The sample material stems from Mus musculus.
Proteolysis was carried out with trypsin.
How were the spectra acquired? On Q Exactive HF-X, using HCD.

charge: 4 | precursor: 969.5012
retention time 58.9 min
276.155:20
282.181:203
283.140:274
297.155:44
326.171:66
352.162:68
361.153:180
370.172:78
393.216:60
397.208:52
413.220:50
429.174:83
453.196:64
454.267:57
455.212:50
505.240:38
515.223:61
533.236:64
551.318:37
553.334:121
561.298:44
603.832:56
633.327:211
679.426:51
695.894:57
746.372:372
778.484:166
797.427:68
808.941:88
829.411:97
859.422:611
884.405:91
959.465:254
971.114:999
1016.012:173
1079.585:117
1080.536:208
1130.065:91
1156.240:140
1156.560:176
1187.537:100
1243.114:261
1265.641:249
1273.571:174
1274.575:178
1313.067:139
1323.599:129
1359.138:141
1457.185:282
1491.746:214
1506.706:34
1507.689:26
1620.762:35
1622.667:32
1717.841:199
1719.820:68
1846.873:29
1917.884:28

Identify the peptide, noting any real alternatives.
ALPKPVEKVPVCEPEVELAEPEPEPELEHVREEK (confidence 0.99)

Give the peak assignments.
{"276.16": "y2", "561.30": "y4", "797.43": "y6", "1265.64": "y10", "633.33": "y10 2+", "1491.75": "y12", "746.37": "y12 2+", "1620.76": "y13", "1717.84": "y14", "859.42": "y14 2+", "1846.87": "y15", "1917.88": "y16", "959.47": "y16 2+", "1016.01": "y17 2+", "1080.54": "y18 2+", "1130.07": "y19 2+", "1243.11": "y21 2+", "1359.14": "y23 2+", "1457.19": "y25 2+", "1506.71": "y26 2+", "282.18": "b3", "695.89": "b13 2+", "808.94": "b15 2+", "1079.59": "b20 2+", "326.17": "PVE internal", "453.20": "EPEP internal", "454.27": "KPVE internal", "455.21": "EPEV internal", "551.32": "PKPVE internal", "553.33": "PVEKV internal"}

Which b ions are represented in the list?
b3, b13, b15 and b20.

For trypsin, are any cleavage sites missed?
missed=2; after K8 and R31.